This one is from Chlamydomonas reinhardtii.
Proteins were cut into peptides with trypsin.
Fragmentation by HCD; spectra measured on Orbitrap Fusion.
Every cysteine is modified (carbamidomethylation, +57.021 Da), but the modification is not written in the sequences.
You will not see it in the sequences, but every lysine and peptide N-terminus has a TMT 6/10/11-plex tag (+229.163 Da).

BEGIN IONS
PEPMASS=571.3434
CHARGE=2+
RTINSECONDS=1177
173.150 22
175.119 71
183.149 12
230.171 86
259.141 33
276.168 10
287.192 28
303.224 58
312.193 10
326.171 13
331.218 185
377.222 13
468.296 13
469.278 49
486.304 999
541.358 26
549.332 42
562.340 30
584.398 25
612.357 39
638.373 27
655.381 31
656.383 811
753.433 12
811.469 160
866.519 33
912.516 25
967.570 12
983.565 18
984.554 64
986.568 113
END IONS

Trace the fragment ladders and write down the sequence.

The precursor has m/z 571.3434 and charge 2+, which gives a neutral mass of 1140.672 Da.

y series, reading in from the C-terminus, initial value water plus a proton (19.018):
y1 175.119: +156.101 = R
y2 276.168: +101.049 = T
y4 486.304: +210.136 = possibly L/I + P
y? 811.469: +325.165 = unidentified residues
MH+ - last y ion: 330.21 = T with the terminal +229.16

Series: b; read from: N-terminus; start: a proton (1.007):
b1 331.218: +330.211 = T with the terminal +229.16
b3 541.358: +210.140 = possibly L/I + P
b4 656.383: +115.025 = D
b5 753.433: +97.050 = P
b6 866.519: +113.086 = L/I
b7 967.570: +101.051 = T
MH+ - H2O - last b ion: 156.10 = R

Putting the steps together: T[gap 210.140]DPLTR. This is not a full sequence. I and L are not distinguished.

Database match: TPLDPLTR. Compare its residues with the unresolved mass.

- PL: calculated 210.137, observed 210.140
Peptide mass: 1140.671 Da (calculated).

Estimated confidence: 99%
Ions assigned:
y1 175.119
intact tag 230.171
y2-NH3 259.141
y2 276.168
a1 303.224
int(PLT) 312.193
int(PLD) 326.171
b1 331.218
y4-H2O 468.296
y4-NH3 469.278
y4 486.304
b3 541.358
precursor-H2O++ 562.340
b4-H2O 638.373
b4 656.383
b5 753.433
y7 811.469
b6 866.519
b7 967.570